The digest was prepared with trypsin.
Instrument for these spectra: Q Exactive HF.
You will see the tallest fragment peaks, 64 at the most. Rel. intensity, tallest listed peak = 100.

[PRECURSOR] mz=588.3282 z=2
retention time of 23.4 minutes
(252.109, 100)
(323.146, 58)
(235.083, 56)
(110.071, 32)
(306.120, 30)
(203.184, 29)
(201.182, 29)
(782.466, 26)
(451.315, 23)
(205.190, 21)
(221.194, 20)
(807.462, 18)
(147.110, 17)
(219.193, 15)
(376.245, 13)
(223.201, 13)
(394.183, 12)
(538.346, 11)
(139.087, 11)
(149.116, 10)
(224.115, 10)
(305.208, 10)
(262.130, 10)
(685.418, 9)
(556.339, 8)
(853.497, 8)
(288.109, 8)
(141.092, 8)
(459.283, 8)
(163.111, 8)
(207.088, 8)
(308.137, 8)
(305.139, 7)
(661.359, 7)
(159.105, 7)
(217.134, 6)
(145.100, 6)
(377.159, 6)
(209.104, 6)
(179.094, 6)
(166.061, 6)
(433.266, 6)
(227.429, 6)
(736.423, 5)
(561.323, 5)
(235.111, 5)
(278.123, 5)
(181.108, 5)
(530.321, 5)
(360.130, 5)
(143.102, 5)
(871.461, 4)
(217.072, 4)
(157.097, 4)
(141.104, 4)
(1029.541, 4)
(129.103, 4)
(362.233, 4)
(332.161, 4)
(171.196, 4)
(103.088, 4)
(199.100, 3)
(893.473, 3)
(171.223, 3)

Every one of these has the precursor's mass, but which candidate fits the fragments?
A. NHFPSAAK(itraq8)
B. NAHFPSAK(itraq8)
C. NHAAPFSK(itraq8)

Answer: C
Matched fragment ions of the b and y series: 2 for A, 3 for B and 8 for C.

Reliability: high, 99%
Fragment ions: 110.07 immonium H, 181.11 HA-CO internal, 209.10 HA internal, 224.12 a2, 235.08 b2-NH3, 252.11 b2, 305.14 b3-H2O, 306.12 b3-NH3, 323.15 b3, 332.16 PFS internal, 377.16 b4-NH3, 394.18 b4, 451.32 y1, 538.35 y2, 685.42 y3, 782.47 y4, 853.50 y5